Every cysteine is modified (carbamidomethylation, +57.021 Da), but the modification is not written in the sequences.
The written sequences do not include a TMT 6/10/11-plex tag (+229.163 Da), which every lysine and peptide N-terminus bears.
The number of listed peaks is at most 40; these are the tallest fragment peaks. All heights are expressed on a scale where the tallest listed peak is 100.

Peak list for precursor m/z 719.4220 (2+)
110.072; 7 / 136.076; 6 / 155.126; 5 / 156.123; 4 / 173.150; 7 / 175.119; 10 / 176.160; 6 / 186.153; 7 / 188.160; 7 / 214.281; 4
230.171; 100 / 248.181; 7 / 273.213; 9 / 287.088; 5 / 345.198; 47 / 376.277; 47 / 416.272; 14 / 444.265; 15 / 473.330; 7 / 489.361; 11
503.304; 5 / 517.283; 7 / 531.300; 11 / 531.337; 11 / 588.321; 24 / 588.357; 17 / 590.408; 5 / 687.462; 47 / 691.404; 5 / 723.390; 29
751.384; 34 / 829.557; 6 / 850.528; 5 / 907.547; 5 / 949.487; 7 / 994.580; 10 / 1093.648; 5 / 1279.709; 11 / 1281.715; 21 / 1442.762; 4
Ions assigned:
  136.076 immonium Y
  230.171 tag ion
  345.198 b1
  376.277 y1
  416.272 a2
  444.265 b2
  489.361 y2
  503.304 a3
  531.300 b3
  588.321 b4
  590.408 y3
  687.462 y4
  723.390 a5
  751.384 b5
  850.528 y5
  907.547 y6
  949.487 b7
  994.580 y7
  1093.648 y8
Peptide matches:
#1 DVSGYPTIK	about even, 50%
#2 DVSGYPTLK	about even, 50%
Neutral mass: 1436.829 Da

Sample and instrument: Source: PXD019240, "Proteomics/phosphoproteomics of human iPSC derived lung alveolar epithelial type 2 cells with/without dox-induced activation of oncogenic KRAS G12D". The sample is from Homo sapiens. Sample details: strain: iPSC line with NKX2-1 GFP and SFTPC tdTomato reporters; material: iPSC-derived alveolar epithelial type 2 cells; genotype: doxycycline-inducible KRAS G12D in AAVS1; extract: whole proteome; tmt mix: doxycycline vs vehicle. Protein cleavage by trypsin. MS used: Q Exactive HF-X. Fragment peaks have been charge-reduced to 1+ wherever their charge could be determined.